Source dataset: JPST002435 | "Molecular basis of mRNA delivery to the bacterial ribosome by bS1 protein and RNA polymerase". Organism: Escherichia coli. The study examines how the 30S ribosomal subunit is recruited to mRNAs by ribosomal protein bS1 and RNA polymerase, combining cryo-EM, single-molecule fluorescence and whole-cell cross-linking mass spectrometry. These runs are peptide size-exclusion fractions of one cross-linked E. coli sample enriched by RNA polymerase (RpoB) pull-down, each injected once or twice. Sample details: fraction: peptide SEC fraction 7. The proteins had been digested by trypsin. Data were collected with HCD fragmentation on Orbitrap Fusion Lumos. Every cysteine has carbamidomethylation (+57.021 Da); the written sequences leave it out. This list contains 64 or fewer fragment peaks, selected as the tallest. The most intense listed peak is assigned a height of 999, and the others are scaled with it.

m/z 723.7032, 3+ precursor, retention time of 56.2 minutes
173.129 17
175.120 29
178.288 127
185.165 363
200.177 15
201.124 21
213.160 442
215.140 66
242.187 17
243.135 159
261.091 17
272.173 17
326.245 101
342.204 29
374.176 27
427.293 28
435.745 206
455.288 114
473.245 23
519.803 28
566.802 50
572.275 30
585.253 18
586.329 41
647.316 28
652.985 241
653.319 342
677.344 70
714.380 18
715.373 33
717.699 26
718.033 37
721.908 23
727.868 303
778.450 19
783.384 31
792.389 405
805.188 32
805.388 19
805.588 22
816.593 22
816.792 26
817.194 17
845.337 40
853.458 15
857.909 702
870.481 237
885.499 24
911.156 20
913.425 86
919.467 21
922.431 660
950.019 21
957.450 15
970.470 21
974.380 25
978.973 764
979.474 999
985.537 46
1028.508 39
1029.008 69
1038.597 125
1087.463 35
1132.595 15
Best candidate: LVIEMETN[Ammonia-loss]GTIDPEEAIRR - 0.70
Fragment annotation: 175.12 -> y1; 185.17 -> a2; 213.16 -> b2; 215.14 -> TI internal; 243.14 -> IE internal; 261.09 -> EM internal; 326.25 -> b3; 342.20 -> VIE internal; 374.18 -> IEM internal; 427.29 -> a4; 435.75 -> y7(2+); 455.29 -> b4; 473.25 -> VIEM internal; 586.33 -> b5; 652.99 -> y17(3+); 653.32 -> y17(3+) iso1; 677.34 -> y12(2+); 715.37 -> b6; 717.70 -> precursor-18(3+); 718.03 -> precursor-17(3+); 727.87 -> y13(2+); 783.38 -> y14-18(2+); 792.39 -> y14(2+); 853.46 -> y7-17; 857.91 -> y15(2+); 870.48 -> y7; 922.43 -> y16(2+); 978.97 -> y17(2+); 979.47 -> y17(2+) iso1; 1028.51 -> y18(2+); 1029.01 -> y18(2+) iso1